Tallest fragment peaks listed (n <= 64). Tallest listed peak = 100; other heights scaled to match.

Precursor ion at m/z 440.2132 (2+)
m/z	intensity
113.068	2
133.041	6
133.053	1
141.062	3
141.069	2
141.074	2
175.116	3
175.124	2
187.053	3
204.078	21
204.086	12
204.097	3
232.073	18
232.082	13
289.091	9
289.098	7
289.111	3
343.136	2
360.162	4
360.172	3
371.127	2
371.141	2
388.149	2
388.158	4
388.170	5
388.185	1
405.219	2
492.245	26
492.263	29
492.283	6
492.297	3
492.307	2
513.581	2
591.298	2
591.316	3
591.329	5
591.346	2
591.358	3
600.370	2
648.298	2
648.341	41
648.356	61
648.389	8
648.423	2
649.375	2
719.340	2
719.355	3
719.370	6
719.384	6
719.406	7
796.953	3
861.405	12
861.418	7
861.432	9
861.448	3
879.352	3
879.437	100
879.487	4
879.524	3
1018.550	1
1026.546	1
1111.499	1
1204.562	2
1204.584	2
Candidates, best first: {"C(cam)AGVSVMR": "98%"}
Molecular formula: C34H62N12O11S2
Explained intensity: 32%
Bonds covered: 5 of 7
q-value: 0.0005
Precursor neutral mass: 878.412 Da
Order not fixed by the main ion series: S5-M7
What each peak is:
- y1, 175.116
- y4, 492.263
- y5, 591.329
- y6, 648.356
- y7, 719.384
- b2, 232.073
- b3, 289.098
- b4, 388.170
- a1, 133.041
- a2, 204.078
- a4, 360.172

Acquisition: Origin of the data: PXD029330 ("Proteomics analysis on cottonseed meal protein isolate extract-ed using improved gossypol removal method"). The sample comes from Gossypium hirsutum. Conditions of this sample: material: cottonseed meal protein isolate; treatment: gossypol removal (phosphoric acid in ethanol). Proteins were cut into peptides with trypsin. Acquisition instrument: TripleTOF 6600.